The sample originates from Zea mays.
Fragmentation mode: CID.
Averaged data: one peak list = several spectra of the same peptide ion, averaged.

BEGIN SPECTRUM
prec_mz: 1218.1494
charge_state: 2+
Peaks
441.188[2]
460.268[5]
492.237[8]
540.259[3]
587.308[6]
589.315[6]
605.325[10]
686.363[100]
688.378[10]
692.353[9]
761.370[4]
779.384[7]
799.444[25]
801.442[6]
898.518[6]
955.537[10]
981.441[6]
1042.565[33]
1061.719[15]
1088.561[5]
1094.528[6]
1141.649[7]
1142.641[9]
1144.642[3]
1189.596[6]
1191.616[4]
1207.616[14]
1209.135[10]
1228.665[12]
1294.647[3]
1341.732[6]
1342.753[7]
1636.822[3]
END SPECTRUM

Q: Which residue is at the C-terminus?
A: Lysine, K.

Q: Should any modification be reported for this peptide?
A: The answer is no.

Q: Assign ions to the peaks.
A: internal PEDV 441.188 | y4 460.268 | b5 492.237 | internal PEDVV 540.259 | b6-H2O 587.308 | y5 589.315 | b6 605.325 | y6 686.363 | b7 692.353 | b8-H2O 761.370 | b8 779.384 | y7 799.444 | y8 898.518 | y9 955.537 | b10 981.441 | y10 1042.565 | b11 1094.528 | y11 1141.649 | y11 13C 1142.641 | b12-H2O 1189.596 | b12 1207.616 | p-H2O++ 1209.135 | y12 1228.665 | b13 1294.647 | y13 1341.732 | y13 13C 1342.753 | b17 1636.822

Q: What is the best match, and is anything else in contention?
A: LFGSSISSSDLISVSGVIPEDVVK
Posterior probability: 99%

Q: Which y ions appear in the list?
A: y4, y5, y6, y7, y8, y9, y10, y11, y12 and y13.

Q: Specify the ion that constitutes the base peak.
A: m/z 686.363 represents y6, namely the last 6 residues (PEDVVK), charge 1+.

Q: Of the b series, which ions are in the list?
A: b5, b6, b7, b8, b10, b11, b12, b13 and b17.